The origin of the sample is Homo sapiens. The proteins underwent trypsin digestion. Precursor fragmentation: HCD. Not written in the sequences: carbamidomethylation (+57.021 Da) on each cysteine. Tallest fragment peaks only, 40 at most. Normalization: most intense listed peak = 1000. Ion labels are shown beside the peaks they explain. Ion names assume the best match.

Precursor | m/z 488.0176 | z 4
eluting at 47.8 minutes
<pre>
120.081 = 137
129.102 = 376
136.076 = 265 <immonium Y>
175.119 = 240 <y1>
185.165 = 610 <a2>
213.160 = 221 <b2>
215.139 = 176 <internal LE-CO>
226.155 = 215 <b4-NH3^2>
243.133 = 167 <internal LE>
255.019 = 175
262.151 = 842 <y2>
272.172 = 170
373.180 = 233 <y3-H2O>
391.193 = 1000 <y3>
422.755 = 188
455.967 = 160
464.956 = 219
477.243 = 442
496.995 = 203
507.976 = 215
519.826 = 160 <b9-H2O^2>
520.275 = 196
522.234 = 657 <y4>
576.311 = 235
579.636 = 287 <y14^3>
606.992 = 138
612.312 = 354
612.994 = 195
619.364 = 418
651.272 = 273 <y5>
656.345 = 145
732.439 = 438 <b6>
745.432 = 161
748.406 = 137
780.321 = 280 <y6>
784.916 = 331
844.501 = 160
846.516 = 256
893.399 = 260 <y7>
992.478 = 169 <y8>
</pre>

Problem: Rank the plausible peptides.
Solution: LVVRYTPKVLEEMESR [99%]

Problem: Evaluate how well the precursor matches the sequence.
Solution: The calculated m/z comes out at 488.0186, for an error of -2.0 ppm.

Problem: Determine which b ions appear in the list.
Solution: b2 and b6.

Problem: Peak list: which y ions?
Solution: y1, y2, y3, y4, y5, y6, y7, y8 and y14.